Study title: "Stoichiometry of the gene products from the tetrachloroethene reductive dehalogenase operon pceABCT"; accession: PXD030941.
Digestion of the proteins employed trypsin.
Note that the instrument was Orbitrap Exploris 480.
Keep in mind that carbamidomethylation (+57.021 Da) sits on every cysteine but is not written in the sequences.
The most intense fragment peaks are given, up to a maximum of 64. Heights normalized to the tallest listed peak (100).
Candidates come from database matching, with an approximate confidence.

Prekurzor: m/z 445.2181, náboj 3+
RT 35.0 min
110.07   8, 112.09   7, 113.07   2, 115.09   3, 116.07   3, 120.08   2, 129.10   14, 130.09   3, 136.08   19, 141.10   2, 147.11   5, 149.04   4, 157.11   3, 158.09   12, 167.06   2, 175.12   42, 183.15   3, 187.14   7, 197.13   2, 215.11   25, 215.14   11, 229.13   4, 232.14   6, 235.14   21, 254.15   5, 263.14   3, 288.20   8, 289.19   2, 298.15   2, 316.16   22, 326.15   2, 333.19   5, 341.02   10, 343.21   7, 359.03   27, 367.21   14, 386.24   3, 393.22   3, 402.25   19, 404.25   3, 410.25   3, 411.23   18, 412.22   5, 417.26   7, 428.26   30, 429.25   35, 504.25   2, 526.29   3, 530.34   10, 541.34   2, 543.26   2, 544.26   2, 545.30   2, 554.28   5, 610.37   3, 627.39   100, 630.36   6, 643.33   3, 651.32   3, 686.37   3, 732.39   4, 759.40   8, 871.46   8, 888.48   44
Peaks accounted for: 175.12 = y1; 504.25 = y5; 651.32 = y6; 554.28 = b4; 157.11 = y1-H2O; 158.09 = y1-NH3; 526.29 = a4; 110.07 = immonium H; 112.09 = immonium R-NH3; 120.08 = immonium F; 136.08 = immonium Y
Possible peptides: {"RYPHEFSGGQR": "55%"}
Measured neutral mass: 1332.632 Da